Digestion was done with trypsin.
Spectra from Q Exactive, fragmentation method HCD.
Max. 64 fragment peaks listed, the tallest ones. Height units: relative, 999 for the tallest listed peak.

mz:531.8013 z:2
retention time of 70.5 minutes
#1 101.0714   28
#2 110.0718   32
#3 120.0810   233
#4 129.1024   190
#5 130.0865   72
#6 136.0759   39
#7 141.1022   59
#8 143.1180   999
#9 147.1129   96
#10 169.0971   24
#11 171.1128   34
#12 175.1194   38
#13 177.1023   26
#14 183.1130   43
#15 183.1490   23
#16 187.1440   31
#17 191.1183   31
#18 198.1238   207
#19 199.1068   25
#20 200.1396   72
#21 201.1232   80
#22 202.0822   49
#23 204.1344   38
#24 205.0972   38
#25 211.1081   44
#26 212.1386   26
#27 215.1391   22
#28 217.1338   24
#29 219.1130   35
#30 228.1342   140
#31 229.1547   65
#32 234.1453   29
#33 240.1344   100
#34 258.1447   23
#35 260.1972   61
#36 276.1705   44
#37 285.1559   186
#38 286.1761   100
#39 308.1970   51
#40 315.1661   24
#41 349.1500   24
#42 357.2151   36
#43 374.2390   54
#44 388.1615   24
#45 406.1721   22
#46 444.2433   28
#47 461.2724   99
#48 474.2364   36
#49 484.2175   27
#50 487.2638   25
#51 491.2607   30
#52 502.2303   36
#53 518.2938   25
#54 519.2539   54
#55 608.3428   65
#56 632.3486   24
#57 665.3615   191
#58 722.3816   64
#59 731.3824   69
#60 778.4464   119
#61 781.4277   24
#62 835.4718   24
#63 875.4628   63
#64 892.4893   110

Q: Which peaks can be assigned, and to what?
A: 147.1129 y1, 260.1972 y2, 374.2390 y3, 461.2724 y4, 608.3428 y5, 665.3615 y6, 778.4464 y7, 892.4893 y8, 171.1128 b1, 285.1559 b2, 129.1024 y1-H2O, 130.0865 y1-NH3, 357.2151 y3-NH3, 444.2433 y4-NH3, 875.4628 y8-NH3, 143.1180 a1, 177.1023 int(GF-CO), 200.1396 int(NL-CO), 202.0822 int(SN), 205.0972 int(GF), 228.1342 int(NL), 315.1661 int(SNL), 349.1500 int(FSN), 406.1721 int(GFSN), 120.0810 immonium F

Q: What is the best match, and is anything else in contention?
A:
1) [+57.0215]-INLGFSNLK - fairly high

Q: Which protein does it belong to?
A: Scavenger receptor cysteine-rich domain-containing protein DMBT1 (DMBT1, Q9UGM3, Homo sapiens), residues 1804 to 1812.